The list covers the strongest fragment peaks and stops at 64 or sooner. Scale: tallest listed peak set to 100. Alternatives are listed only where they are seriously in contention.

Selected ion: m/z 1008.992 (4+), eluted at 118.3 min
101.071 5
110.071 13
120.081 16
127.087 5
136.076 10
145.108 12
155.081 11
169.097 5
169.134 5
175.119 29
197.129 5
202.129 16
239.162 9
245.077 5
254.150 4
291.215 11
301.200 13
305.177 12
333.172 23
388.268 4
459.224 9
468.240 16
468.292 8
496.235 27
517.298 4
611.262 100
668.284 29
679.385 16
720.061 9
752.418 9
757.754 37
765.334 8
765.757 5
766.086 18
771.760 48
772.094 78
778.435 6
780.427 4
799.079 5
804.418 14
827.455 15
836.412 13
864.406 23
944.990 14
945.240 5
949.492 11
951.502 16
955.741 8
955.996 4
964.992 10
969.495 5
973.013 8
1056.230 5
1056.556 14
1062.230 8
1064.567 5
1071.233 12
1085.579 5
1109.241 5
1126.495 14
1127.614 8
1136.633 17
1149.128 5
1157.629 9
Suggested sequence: [+144.1021]-GMYDGPVFDLTTT[+79.9663]PK[+144.1021]GGTPAGSTRGS[+79.9663]PTRPNPPVR (less likely) / [+144.1021]-GMYDGPVFDLTTTPK[+144.1021]GGT[+79.9663]PAGSTRGS[+79.9663]PTRPNPPVR (less likely) / [+144.1021]-GMYDGPVFDLT[+79.9663]TTPK[+144.1021]GGTPAGSTRGS[+79.9663]PTRPNPPVR (less likely) / [+144.1021]-GMYDGPVFDLTT[+79.9663]TPK[+144.1021]GGTPAGSTRGS[+79.9663]PTRPNPPVR (less likely)
Same sequence; the site is what is uncertain.
Ion assignments for the first candidate: imm. F at 120.081 | int GP-CO at 127.087 | imm. Y at 136.076 | intact tag at 145.108 | int GP at 155.081 | int PA at 169.097 | int PV-CO at 169.134 | y1 at 175.119 | int PV at 197.129 | b1 at 202.129 | int GPV at 254.150 | a2 at 305.177 | b2 at 333.172 | int PVFD at 459.224 | a3 at 468.240 | y4 at 468.292 | b3 at 496.235 | y9^2 at 517.298 | b4 at 611.262 | b5 at 668.284 | y6 at 679.385 | y14-H3PO4^2 at 752.418 | b6 at 765.334 | y22^3 at 804.418 | a7 at 836.412 | b7 at 864.406 | b9 at 1126.495

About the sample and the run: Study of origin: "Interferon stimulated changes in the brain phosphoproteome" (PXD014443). Source organism: Mus musculus. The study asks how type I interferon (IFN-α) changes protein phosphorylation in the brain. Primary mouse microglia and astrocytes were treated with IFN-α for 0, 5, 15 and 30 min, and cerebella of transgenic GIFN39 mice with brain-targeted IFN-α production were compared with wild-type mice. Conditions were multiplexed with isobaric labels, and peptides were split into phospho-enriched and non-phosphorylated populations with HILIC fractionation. Experimental condition: material: primary astrocytes; extract: singly phosphorylated peptides; fraction: 2. Protein digestion was performed with trypsin. What were the spectra measured on? Q Exactive.